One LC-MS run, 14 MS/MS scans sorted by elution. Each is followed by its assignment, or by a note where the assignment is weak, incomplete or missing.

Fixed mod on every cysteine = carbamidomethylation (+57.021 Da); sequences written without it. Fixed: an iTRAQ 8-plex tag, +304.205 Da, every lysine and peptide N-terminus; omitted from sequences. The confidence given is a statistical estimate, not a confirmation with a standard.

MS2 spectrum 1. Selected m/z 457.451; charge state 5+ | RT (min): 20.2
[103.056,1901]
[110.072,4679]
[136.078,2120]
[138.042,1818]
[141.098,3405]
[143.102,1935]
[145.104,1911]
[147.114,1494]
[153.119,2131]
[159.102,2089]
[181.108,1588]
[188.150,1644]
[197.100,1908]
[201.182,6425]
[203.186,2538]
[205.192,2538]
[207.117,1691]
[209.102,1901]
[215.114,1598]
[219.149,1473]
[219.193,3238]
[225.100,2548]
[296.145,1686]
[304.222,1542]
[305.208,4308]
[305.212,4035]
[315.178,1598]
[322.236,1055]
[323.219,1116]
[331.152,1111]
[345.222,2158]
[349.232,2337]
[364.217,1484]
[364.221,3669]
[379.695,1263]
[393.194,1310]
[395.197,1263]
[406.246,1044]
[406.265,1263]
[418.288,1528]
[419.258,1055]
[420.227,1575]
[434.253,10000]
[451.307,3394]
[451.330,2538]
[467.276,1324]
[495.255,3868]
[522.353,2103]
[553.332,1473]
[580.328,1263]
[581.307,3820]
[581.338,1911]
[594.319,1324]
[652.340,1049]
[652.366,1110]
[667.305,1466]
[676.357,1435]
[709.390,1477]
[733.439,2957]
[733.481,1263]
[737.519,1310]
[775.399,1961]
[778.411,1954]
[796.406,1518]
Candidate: EFAGSFVNVSHAPNAK
Confidence: 90%
Elemental formula: C89[13C]14H159N27[15N]2O29
Theoretical neutral mass: 2282.2269 Da
Assigned peaks: 434.253 is b1, 110.072 is H immonium, 305.212 is whole tag, 733.439 is y4, 522.353 is y2, 778.411 is b5-H2O, 796.406 is b5, 709.390 is b4, 553.332 is a2, 406.265 is a1, 652.366 is b3

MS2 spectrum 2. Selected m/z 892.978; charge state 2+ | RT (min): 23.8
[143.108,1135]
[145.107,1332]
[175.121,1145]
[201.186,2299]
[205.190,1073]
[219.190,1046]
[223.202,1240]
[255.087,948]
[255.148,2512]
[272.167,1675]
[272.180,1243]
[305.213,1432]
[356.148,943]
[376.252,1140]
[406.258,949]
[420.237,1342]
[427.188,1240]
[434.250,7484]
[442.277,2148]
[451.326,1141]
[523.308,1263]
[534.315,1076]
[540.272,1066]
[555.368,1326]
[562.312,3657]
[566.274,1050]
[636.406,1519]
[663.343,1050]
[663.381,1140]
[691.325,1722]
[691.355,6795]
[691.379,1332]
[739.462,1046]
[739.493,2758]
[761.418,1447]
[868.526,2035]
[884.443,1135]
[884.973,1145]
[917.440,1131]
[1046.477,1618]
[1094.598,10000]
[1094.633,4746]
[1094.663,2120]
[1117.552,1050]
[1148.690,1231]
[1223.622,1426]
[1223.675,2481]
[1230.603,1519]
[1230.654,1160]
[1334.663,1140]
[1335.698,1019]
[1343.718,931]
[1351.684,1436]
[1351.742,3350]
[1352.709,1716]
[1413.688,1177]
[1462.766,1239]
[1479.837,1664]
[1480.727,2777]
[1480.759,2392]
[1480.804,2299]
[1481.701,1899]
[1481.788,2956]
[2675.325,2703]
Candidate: EQEPEEALIAVPR
Confidence: 99%
Elemental formula: C71[13C]7H129N20[15N]O26
Theoretical neutral mass: 1783.9623 Da
Assigned peaks: 434.250 is b1, 691.355 is b3, 1094.633 is y10, 562.312 is b2, 1351.742 is y12, 739.493 is y7, 255.148 is y2-NH3, 1223.675 is y11, 442.277 is y4, 868.526 is y8, 272.167 is y2, 1046.477 is b6, 1230.603 is b8, 305.213 is whole tag, 555.368 is y5, 175.121 is y1, 917.440 is b5, 534.315 is a2, 1117.552 is b7, 406.258 is a1, 356.148 is EPE internal, 1343.718 is b9

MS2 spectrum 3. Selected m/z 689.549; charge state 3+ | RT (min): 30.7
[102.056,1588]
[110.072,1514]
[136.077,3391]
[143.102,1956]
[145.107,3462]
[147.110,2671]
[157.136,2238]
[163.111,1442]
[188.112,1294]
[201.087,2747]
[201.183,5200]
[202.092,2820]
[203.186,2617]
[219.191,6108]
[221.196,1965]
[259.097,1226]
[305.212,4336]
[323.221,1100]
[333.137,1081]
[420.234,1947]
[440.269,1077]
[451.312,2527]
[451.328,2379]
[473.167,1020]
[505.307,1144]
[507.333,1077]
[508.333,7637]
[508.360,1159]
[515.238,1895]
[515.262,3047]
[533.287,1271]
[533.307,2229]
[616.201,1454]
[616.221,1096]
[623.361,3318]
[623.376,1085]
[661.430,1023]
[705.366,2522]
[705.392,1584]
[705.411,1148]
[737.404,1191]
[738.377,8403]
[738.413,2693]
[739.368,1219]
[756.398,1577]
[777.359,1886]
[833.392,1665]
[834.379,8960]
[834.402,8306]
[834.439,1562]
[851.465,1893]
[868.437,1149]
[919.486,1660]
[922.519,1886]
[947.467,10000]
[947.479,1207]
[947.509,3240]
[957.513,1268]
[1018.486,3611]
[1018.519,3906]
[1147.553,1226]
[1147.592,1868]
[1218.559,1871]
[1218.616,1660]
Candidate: no confident match

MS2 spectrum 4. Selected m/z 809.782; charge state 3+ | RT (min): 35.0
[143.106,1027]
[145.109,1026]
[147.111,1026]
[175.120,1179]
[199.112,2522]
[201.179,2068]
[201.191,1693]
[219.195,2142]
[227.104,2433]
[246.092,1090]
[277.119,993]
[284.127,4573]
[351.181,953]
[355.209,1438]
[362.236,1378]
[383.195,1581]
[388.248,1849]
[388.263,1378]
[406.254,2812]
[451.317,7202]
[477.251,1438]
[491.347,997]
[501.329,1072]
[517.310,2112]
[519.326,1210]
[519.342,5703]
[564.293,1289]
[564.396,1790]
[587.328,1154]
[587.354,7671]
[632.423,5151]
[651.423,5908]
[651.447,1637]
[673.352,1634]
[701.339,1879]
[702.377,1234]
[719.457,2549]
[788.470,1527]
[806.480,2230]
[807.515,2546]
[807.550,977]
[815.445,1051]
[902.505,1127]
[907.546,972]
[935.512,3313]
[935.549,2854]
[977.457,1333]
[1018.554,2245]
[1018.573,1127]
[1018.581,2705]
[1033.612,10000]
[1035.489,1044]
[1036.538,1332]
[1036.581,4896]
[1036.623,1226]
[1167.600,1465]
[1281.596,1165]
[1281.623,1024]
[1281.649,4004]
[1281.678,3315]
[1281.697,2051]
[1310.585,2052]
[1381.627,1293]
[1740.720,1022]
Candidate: TILSSETMNIPEGVSIK
Confidence: 99%
Elemental formula: C92[13C]14H183N25[15N]2O34S
Theoretical neutral mass: 2426.3552 Da
Assigned peaks: 1033.612 is y7, 451.317 is y1, 651.423 is y3, 519.342 is b2, 632.423 is b3, 1036.581 is b7, 1281.678 is b9, 935.549 is b6, 406.254 is b1, 719.457 is b4, 807.515 is y5, 806.480 is b5, 517.310 is y7++, 564.396 is y2, 788.470 is b5-H2O, 1167.600 is b8, 1018.573 is b7-H2O, 501.329 is b2-H2O, 491.347 is a2

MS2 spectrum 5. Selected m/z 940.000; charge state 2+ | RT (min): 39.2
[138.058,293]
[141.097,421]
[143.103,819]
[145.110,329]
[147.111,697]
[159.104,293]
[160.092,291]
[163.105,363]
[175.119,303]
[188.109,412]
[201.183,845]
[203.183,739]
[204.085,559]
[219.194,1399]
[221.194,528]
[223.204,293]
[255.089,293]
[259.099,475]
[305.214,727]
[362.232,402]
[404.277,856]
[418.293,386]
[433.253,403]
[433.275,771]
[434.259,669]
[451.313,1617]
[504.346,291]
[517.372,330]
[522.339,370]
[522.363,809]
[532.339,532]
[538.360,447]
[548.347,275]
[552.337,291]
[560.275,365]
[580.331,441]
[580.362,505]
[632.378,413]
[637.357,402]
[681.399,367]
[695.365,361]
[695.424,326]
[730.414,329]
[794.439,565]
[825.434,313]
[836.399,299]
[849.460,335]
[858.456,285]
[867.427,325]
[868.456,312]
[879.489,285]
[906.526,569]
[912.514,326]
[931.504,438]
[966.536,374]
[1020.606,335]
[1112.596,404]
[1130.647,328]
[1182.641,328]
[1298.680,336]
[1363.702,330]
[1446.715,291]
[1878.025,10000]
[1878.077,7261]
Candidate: QFTWVFEDAK
Confidence: 90%
Elemental formula: C75[13C]14H131N19[15N]2O23
Theoretical neutral mass: 1878.0137 Da
Assigned peaks: 451.313 is y1, 522.363 is y2, 433.275 is b1, 305.214 is whole tag, 580.331 is b2, 931.504 is prec-NH3++, 966.536 is b5, 681.399 is b3, 849.460 is b4-H2O, 504.346 is y2-H2O, 552.337 is a2

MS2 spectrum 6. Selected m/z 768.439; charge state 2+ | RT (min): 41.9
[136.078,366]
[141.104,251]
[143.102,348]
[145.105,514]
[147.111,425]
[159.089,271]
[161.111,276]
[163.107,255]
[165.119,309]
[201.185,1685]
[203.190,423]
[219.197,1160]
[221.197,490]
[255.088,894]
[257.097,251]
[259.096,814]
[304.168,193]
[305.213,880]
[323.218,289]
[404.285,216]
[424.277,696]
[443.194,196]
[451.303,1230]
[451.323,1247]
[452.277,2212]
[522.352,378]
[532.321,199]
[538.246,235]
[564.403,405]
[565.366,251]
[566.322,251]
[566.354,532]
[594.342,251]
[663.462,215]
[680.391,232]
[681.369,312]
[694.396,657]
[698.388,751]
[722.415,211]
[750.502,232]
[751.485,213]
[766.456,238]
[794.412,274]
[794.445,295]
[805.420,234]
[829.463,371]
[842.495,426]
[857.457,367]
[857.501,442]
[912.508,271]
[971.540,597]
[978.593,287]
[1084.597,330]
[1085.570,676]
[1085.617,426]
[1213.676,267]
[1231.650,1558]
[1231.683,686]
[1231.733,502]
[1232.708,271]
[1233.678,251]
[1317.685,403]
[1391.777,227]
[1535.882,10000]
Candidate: FLEYLDK
Confidence: 95%
Elemental formula: C59[13C]14H114N14[15N]2O19
Theoretical neutral mass: 1534.8857 Da
Assigned peaks: 452.277 is b1, 451.323 is y1, 305.213 is whole tag, 1085.570 is b6, 694.396 is b3, 971.540 is y5, 566.354 is y2, 842.495 is y4, 857.457 is b4, 136.078 is Y immonium, 565.366 is b2

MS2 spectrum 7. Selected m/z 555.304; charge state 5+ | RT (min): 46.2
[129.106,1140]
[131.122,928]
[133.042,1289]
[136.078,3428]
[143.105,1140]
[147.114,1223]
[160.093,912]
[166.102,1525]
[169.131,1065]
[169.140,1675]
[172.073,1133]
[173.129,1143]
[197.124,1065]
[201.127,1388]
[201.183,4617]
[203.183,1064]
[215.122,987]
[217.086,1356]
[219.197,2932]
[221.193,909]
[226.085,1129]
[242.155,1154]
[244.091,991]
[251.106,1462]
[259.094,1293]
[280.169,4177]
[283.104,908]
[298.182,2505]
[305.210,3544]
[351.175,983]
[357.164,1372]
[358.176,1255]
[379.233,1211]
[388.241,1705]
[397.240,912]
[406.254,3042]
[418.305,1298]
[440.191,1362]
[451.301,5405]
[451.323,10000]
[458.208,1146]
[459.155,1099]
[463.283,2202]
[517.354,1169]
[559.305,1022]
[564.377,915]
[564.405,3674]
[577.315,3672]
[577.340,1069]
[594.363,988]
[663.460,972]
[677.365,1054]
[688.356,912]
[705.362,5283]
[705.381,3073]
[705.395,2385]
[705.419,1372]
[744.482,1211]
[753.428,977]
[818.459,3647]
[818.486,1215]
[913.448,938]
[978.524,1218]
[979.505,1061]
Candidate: TGNQICPVTVLQDYSEVIK
Confidence: 90%
Elemental formula: C108[13C]14H202N30[15N]2O38S
Theoretical neutral mass: 2771.4989 Da
Assigned peaks: 451.323 is y1, 564.405 is y2, 577.315 is b3, 818.459 is b5, 305.210 is whole tag, 136.078 is Y immonium, 705.381 is b4, 406.254 is b1, 463.283 is b2, 388.241 is y4-NH3++, 133.042 is C(cam) immonium, 559.305 is b3-H2O, 663.460 is y3, 397.240 is PVTV internal, 688.356 is b4-NH3

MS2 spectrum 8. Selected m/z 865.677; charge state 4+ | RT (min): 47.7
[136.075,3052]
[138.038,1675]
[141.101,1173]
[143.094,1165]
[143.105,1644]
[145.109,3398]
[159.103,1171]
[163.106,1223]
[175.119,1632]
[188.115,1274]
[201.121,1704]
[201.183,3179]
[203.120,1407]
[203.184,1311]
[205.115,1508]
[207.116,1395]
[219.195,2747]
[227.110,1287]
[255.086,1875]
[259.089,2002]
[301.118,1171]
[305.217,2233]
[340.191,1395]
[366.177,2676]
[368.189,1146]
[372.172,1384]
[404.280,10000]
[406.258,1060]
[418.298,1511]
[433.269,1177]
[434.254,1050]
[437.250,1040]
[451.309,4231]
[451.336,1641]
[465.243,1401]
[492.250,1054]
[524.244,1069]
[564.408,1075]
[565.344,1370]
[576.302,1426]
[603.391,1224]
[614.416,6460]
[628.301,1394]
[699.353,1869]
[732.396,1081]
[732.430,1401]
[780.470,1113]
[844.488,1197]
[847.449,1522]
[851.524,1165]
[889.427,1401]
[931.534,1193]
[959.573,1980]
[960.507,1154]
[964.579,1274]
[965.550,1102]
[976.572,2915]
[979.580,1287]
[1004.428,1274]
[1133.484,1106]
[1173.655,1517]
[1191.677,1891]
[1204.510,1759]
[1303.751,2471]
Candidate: no confident match

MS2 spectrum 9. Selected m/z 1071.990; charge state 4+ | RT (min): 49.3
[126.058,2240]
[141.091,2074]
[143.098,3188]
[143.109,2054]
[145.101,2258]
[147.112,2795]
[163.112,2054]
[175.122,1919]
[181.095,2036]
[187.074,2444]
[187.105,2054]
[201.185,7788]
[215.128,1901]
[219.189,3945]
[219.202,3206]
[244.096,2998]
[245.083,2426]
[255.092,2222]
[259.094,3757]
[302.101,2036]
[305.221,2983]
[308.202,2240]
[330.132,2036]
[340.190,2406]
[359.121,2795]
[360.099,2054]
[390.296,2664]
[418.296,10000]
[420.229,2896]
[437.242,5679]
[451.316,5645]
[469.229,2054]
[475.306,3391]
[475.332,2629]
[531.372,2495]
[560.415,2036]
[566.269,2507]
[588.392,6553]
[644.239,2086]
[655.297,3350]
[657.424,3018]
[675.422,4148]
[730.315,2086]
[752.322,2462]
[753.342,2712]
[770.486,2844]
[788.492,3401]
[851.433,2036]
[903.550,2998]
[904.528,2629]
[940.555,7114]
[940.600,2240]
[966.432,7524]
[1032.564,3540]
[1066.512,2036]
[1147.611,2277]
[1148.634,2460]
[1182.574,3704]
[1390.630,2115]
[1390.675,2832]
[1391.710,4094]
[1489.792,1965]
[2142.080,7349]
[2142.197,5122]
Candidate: LGLSIDEDAGDVDADMPPLEEADVDAEGSKMEEVD
Confidence: 60%
Next best: other (40%)
Assigned peaks: 418.296 is b1, 588.392 is b3, 437.242 is PPLE internal, 675.422 is b4, 1182.574 is y19++, 655.297 is PLEEAD internal, 657.424 is b4-H2O, 903.550 is b6, 1390.675 is b11, 359.121 is DAGD internal, 390.296 is a1, 1147.611 is b8, 469.229 is PLEE internal, 560.415 is a3, 1489.792 is b12

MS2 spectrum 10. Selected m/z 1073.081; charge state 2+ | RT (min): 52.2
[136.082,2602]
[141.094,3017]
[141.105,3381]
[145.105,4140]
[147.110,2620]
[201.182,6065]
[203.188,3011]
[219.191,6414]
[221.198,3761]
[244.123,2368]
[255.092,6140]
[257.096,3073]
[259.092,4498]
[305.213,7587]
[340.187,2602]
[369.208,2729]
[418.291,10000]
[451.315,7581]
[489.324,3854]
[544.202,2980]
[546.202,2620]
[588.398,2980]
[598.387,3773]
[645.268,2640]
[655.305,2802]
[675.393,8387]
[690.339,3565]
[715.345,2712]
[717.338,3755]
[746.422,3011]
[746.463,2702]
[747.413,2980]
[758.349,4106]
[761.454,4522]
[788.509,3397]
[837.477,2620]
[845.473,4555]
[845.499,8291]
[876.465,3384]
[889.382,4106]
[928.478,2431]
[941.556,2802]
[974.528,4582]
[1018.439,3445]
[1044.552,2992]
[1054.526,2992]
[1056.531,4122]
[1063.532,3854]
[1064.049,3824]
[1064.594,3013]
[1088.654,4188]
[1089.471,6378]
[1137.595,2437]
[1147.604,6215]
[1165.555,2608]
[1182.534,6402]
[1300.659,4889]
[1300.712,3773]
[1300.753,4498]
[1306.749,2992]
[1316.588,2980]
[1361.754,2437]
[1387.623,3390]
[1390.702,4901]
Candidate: IAADAVPDLVDYFK
Confidence: 90%
Elemental formula: C86[13C]14H157N21[15N]2O28
Theoretical neutral mass: 2144.1979 Da
Assigned peaks: 418.291 is b1, 675.393 is b4, 845.499 is b6, 305.213 is whole tag, 451.315 is y1, 761.454 is y3, 489.324 is b2, 598.387 is y2, 1300.712 is y8, 876.465 is y4, 1064.594 is prec-NH3++, 746.422 is b5

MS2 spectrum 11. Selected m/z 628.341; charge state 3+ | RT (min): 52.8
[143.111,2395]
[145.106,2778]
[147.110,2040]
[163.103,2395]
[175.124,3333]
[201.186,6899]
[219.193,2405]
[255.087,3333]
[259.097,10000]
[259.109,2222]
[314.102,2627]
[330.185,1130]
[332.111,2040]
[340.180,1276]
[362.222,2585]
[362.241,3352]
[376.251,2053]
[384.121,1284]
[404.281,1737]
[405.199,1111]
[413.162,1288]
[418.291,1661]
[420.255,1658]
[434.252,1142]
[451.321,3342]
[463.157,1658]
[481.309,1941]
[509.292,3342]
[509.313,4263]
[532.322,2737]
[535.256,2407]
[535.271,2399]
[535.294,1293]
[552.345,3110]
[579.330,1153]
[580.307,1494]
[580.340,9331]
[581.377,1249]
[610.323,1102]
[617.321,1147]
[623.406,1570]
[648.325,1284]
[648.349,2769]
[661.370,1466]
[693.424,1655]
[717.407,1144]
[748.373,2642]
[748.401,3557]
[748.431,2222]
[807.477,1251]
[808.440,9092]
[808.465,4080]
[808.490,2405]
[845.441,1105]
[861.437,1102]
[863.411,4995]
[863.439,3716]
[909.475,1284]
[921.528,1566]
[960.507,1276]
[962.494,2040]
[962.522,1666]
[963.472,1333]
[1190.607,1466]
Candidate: GFAIDIVDSEMILR
Confidence: 99%
Elemental formula: C77[13C]7H139N20[15N]O25S
Theoretical neutral mass: 1882.0177 Da
Assigned peaks: 580.340 is b3, 808.440 is b5, 863.439 is y7, 748.401 is y6, 552.345 is a3, 532.322 is y4, 332.111 is DSE internal, 962.494 is y8, 481.309 is a2, 693.424 is b4, 921.528 is b6, 661.370 is y5, 1190.607 is y10

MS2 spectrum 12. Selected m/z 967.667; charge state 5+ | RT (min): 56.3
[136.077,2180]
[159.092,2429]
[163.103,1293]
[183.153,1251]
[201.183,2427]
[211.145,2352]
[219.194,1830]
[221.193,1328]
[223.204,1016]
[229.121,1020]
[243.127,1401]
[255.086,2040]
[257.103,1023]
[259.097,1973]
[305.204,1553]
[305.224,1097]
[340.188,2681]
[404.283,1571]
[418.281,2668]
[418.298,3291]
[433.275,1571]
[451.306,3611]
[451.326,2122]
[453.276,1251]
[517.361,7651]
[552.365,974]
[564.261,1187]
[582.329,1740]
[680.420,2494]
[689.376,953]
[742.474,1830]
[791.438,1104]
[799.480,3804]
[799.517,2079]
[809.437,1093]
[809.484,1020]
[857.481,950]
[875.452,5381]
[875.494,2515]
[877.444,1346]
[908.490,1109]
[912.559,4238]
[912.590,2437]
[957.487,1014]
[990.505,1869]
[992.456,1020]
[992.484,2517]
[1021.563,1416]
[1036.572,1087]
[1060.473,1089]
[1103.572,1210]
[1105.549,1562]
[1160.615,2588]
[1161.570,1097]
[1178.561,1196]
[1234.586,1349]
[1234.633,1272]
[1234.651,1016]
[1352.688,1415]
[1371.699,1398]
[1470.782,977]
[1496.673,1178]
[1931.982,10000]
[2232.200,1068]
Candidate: IVPQGIPLEIEFSDENPLECASSSEWMVYGDNIETQK at M+1
Confidence: 30%
Next best: IVPQGVPLEIEFSDENPLECASSSQWM[+15.9949]VYGDNIETQK (30%); other (40%)
The evidence is split between these peptides.
Assigned peaks (top candidate): 517.361 is b2, 418.298 is b1, 340.188 is PLE internal, 680.420 is y3, 912.590 is b6, 159.092 is W immonium, 136.077 is Y immonium, 451.326 is y1, 742.474 is b4, 1371.699 is y9, 1470.782 is y10

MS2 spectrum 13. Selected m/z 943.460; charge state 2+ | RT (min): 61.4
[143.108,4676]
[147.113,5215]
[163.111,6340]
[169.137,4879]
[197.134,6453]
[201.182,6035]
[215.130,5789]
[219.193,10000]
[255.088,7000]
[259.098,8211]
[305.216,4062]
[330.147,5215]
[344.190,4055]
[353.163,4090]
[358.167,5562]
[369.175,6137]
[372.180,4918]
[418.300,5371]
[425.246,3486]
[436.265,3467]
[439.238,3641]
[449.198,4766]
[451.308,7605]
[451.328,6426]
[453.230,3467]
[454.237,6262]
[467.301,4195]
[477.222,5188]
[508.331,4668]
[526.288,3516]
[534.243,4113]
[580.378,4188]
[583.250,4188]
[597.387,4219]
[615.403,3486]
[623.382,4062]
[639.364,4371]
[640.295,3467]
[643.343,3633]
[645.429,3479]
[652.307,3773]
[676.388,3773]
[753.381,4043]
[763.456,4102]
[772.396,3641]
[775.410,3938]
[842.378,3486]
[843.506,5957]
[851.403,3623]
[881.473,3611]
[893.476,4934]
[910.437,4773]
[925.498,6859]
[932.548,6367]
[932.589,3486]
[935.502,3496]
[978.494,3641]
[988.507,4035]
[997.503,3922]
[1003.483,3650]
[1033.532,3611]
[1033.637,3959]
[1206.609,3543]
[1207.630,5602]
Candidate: unidentified

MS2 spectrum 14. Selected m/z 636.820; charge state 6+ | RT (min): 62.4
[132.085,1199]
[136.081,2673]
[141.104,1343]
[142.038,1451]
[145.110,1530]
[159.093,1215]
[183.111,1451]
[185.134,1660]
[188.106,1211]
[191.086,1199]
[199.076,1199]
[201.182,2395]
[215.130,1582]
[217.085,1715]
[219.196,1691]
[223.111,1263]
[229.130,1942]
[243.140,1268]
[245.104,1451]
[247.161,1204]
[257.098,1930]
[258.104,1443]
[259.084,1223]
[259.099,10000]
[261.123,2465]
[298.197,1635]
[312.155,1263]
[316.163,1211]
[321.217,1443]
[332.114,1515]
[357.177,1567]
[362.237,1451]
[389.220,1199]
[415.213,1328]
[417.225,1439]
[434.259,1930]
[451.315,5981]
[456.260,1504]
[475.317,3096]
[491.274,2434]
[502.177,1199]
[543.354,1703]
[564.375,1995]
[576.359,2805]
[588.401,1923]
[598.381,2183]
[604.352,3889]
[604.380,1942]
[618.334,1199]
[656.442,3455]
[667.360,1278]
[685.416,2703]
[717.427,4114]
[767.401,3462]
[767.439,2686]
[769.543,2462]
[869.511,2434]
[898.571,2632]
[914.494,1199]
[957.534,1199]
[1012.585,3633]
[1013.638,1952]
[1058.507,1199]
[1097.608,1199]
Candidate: EGLYFSGPALVFEGEESMIAAISEDPSSFK
Confidence: 90%
Elemental formula: C159[13C]14H263N37[15N]2O55S
Theoretical neutral mass: 3814.9113 Da
Assigned peaks: 451.315 is y1, 604.352 is b3, 576.359 is a3, 685.416 is y3, 767.439 is b4, 491.274 is b2, 869.511 is y5, 598.381 is y2, 434.259 is b1, 914.494 is b5

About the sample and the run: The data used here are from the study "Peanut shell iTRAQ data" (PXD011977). Organism of origin: Arachis hypogaea. Digestion was done with trypsin. The spectra were recorded on TripleTOF 5600.